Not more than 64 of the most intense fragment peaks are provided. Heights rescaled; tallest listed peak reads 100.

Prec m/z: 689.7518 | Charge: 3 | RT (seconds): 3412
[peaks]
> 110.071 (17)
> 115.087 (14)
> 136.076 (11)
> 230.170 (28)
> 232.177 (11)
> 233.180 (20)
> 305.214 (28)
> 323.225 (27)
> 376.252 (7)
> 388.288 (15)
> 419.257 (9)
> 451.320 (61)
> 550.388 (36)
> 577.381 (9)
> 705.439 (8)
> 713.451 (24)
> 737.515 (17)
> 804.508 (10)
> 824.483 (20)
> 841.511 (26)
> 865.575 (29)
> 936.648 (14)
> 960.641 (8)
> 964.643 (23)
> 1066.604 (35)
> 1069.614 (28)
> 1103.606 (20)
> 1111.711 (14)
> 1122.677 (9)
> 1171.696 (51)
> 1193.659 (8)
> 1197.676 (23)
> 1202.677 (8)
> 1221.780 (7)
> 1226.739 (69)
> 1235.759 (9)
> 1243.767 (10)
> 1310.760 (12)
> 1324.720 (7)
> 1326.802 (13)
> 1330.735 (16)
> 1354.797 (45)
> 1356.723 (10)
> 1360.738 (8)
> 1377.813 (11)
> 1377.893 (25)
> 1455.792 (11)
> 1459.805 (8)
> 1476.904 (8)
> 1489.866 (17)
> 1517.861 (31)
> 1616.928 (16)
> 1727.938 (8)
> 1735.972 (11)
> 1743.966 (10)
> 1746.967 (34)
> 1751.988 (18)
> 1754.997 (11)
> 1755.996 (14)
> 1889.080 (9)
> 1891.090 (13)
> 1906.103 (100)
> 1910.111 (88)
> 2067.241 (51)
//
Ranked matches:
1. [TMTpro]-K[TMTpro]QVFDQYVK[TMTpro]: 99%
Mods: a TMTpro tag on the N-terminus, a TMTpro tag on K1 and a TMTpro tag on K9
Mass error: -0.5 ppm
Cleavages seen: 8 of 8
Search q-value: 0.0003
Source protein: Transcription elongation regulator 1 (Tcerg1, A0ABK0LU61)
Protein's organism: Rattus norvegicus
Observed mass: 2066.234 Da
Assigned peaks:
- Imm-Y, 136.076
- cleaved tag, 305.214
- y1, 451.320
- y2, 550.388
- y3, 713.451
- b1, 737.515
- y4-NH3, 824.483
- y4, 841.511
- b2, 865.575
- a3, 936.648
- b3, 964.643
- y6, 1103.606
- b4, 1111.711
- y7, 1202.677
- b5, 1226.739
- a6, 1326.802
- y8, 1330.735
- b6, 1354.797
- a7, 1489.866
- b7, 1517.861
- b8, 1616.928
- p, 2067.241

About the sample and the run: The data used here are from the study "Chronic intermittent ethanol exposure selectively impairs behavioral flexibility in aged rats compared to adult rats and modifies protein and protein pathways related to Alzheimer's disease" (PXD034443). Source organism: Rattus norvegicus. Recorded for this sample: material: hippocampus; time: aged (70 weeks old at start); tmt mix: ethanol gavage and water gavage rats; fraction: 15. The proteins underwent trypsin digestion. What were the spectra measured on? Q Exactive HF.